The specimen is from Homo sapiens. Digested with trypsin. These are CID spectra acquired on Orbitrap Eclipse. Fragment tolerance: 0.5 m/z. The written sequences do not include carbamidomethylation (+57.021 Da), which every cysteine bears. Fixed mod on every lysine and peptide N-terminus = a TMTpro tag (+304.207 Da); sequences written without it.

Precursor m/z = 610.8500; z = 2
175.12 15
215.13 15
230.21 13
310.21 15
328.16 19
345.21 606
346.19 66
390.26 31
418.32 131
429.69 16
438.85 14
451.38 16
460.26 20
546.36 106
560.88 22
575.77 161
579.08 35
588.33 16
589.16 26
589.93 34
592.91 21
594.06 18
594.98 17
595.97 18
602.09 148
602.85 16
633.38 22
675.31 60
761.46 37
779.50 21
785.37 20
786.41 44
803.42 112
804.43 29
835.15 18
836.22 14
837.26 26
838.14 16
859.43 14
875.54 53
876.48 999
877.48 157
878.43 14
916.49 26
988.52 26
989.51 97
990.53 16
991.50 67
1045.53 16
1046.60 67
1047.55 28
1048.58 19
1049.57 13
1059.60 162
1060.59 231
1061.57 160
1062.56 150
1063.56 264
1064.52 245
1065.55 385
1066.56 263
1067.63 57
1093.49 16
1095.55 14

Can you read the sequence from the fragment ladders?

Precursor: m/z 610.8500; charge: 2+; neutral mass: 1219.685 Da.

y series (read from the C-terminus; start 19.018, water plus a proton):
y1 175.12: +156.10 = R
y3 345.21: +170.09 = a gap (could be A + V, or G + L/I, in either order)
y(n) 675.31: +330.10 = an unresolved gap
y(n) 803.42: +128.11 = Q
MH+ exceeds the last y ion by 417.27, corresponding to L/I with the terminal +304.21

Reading the b ions from the N-terminus, with a proton (1.007) as the start:
b1 418.32: +417.31 = L/I with the terminal +304.21
b2 546.36: +128.04 = Q
b3 633.38: +87.02 = S
b4 761.46: +128.08 = Q
b5 876.48: +115.02 = D
b6 989.51: +113.03 = L/I
b7 1046.60: +57.09 = G
Remaining mass between the last b ion and MH+ - H2O: 156.08 = R

LQSQDLGR, calculated mass 1219.685 Da, is the peptide that was matched. These steps cannot tell L from I.

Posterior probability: 0.99
Ions assigned: y1 175.12, y3 345.21, a1 390.26, b1 418.32, b2 546.36, precursor-H2O(2+) 602.09, b3 633.38, y6 675.31, b4 761.46, y7-H2O 785.37, y7-NH3 786.41, y7 803.42, y7 iso1 804.43, b5 876.48, b5 iso1 877.48, b6 989.51, b6 iso1 990.53, b7 1046.60, b7 iso1 1047.55